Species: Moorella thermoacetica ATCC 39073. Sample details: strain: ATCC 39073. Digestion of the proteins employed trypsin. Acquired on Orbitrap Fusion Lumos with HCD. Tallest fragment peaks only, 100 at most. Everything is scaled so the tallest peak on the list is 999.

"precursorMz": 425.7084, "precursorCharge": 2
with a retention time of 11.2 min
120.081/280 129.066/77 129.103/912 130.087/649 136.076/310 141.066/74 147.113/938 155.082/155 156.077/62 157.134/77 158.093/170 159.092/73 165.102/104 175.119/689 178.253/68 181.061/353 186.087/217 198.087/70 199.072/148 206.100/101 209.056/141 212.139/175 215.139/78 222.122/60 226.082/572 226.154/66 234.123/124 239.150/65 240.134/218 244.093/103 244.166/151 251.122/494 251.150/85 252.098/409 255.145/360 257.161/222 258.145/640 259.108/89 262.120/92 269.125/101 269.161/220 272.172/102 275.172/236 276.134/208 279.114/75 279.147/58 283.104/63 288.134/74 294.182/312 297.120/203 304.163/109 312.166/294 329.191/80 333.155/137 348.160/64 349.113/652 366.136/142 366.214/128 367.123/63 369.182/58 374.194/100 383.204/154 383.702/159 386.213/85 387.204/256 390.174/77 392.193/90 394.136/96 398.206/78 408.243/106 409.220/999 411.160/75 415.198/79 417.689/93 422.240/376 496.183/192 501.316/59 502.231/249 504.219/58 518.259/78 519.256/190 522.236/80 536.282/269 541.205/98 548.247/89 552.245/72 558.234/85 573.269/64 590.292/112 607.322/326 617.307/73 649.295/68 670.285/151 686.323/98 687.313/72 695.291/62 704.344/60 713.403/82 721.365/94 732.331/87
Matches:
  ENANFQK, 0.99
Theoretical neutral mass: 849.3981 Da
Share of listed intensity explained: 36%
Assignments: 147.113 y1 +K, 275.172 y2 +Q, 422.240 y3 +F, 536.282 y4 +N, 607.322 y5 +A, 304.163 y5++, 721.365 y6 +N, 244.093 b2 +EN, 129.103 y1-H2O, 130.087 y1-NH3, 257.161 y2-H2O, 258.145 y2-NH3, 519.256 y4-NH3, 590.292 y5-NH3, 704.344 y6-NH3, 226.082 b2-H2O, 297.120 b3-H2O, 411.160 b4-H2O, 558.234 b5-H2O, 333.155 internal-ANF, 390.174 internal-NFQ, 120.081 Imm-F